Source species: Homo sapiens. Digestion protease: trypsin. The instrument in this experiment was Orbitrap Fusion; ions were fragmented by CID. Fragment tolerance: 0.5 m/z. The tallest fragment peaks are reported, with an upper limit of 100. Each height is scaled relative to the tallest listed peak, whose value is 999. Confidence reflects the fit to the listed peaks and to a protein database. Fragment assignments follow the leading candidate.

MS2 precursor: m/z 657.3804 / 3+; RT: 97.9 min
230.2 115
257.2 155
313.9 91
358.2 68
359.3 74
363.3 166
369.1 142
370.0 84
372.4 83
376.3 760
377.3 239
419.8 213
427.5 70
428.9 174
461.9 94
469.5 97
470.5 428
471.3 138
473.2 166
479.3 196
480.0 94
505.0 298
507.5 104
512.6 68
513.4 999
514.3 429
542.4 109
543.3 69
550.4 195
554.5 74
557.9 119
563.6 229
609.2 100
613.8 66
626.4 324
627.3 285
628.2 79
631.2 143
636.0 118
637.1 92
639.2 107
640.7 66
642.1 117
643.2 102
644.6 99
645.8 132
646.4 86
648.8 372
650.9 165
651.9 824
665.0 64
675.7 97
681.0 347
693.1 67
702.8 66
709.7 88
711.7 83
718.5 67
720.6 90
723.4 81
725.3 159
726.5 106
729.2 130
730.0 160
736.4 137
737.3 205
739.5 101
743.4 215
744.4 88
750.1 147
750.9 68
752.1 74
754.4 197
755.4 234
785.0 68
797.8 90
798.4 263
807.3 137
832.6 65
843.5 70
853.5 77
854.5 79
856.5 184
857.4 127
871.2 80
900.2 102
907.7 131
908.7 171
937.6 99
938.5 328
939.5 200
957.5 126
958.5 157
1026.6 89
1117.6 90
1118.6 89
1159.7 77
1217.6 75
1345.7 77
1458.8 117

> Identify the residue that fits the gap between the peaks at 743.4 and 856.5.
The residue mass of leucine or isoleucine (L/I) is 113.1, which matches the gap of 113.1.

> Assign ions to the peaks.
y1 (376.3) | y2 (513.4) | y2++ (257.2) | y3 (626.4) | y3++ (313.9) | y4 (754.4) | y5 (853.5) | y5++ (427.5) | y6++ (507.5) | y7++ (557.9) | b2 (358.2) | b4 (542.4) | b6 (743.4) | b7 (856.5) | b7++ (428.9) | b8 (957.5) | b8++ (479.3) | b9 (1117.6) | y1-NH3 (359.3) | y4-H2O (736.4) | b7-H2O++ (419.8) | b8-H2O++ (470.5) | b9-H2O++ (550.4) | b12-H2O++ (720.6) | y7+++ or b6++ (372.4) | y1 isotope (377.3) | y2 isotope (514.3) | b6 isotope (744.4) | b7 isotope (857.4)

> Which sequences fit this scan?
#1 [+229.1629]-GAIANSLTC[+57.0215]VQLHK[+229.1629] (confidence 0.99)

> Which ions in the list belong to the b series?
b2, b4, b6, b7, b8 and b9.

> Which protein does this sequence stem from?
Disco-interacting protein 2 homolog C (DIP2C, Q9Y2E4), residues 996 to 1009.

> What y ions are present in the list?
y1, y2, y3, y4, y5, y6 and y7.

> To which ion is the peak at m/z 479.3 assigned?
At m/z 479.3: b8++, corresponding to the first 8 residues (GAIANSLT), charge 2+.